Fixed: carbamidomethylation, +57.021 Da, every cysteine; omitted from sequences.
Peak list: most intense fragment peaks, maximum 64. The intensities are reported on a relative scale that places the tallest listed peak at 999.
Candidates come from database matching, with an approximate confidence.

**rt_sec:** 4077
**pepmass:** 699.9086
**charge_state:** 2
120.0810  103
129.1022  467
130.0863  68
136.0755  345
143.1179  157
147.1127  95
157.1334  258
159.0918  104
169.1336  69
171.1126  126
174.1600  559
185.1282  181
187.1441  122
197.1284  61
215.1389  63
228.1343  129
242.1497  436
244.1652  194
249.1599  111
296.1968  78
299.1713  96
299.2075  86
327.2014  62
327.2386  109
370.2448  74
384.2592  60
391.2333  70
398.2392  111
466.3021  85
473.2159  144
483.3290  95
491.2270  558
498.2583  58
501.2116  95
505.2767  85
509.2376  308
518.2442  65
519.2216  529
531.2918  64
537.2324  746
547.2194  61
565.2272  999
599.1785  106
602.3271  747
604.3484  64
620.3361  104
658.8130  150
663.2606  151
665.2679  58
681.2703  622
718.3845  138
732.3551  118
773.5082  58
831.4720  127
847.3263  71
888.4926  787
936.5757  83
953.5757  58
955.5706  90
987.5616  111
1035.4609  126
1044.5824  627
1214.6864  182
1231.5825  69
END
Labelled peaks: y1 = 147.1127 | y2 = 244.1652 | y3 = 391.2333 | y4 = 505.2767 | y5 = 604.3484 | y6 = 718.3845 | y7 = 831.4720 | y8 = 888.4926 | y9 = 987.5616 | y10 = 1044.5824 | y12 = 1214.6864 | b2 = 185.1282 | b3 = 242.1497 | y1-H2O = 129.1022 | y1-NH3 = 130.0863 | a2 = 157.1334 | internal GLG = 228.1343 | internal LNV = 327.2014 | imm. F = 120.0810
Candidate: ALGLGVGLNVNFPK - 99%
Modifications: none
Molecular formula: C65H107N17O17
Precursor error: -0.3 ppm
Intensity explained: 32%
Protein: Pho100p (PHO100, Q59WE5)
Position in protein: 212-225
Taxon: Candida albicans
Neutral mass: 1397.803 Da

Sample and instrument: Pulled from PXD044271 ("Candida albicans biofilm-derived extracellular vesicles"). The sample comes from Candida albicans. Experimental condition: strain: SC5314; material: biofilm-derived extracellular vesicles; medium: RPMI 1640 with HEPES; time: 48 h biofilm growth. The digestion used trypsin. What were the spectra measured on? Q Exactive HF.